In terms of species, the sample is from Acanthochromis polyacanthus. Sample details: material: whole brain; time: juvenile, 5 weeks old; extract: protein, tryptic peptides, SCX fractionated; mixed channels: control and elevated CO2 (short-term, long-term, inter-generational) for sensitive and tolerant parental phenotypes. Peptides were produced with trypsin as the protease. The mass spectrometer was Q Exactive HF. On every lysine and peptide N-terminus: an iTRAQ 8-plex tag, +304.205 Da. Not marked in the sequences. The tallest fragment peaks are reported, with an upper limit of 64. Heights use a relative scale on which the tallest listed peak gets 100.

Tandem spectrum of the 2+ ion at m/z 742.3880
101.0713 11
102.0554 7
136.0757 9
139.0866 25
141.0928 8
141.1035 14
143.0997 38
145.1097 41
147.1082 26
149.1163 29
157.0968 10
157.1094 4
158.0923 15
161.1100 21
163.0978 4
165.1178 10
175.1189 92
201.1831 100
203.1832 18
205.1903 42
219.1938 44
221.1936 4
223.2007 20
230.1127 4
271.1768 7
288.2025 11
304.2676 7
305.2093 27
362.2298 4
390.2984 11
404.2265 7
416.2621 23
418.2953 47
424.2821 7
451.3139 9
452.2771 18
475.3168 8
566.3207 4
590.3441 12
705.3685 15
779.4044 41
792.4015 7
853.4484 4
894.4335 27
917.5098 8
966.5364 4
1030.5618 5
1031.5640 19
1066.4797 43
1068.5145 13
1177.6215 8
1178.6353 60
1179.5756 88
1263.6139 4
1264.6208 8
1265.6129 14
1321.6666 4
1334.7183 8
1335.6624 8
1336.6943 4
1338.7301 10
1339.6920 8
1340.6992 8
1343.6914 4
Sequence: LGDDSFEQLR (prob. 99%)
Modified residues: only the fixed ones
Elemental formula: C57[13C]7H102N17[15N]O22
Calculated monoisotopic mass: 1482.7621 Da
Precursor mass error: -0.5 ppm
Matched intensity: 32%
Taxon: Acanthochromis polyacanthus
Measured neutral mass: 1482.761 Da
Identified fragments:
- 101.0713: immonium Q
- 102.0554: immonium E
- 157.1094: y1-H2O
- 158.0923: y1-NH3
- 175.1189: y1
- 271.1768: y2-NH3
- 288.2025: y2
- 390.2984: a1
- 416.2621: y3
- 418.2953: b1
- 475.3168: b2
- 590.3441: b3
- 705.3685: b4
- 779.4044: y6
- 792.4015: b5
- 894.4335: y7
- 1066.4797: y9
- 1068.5145: b7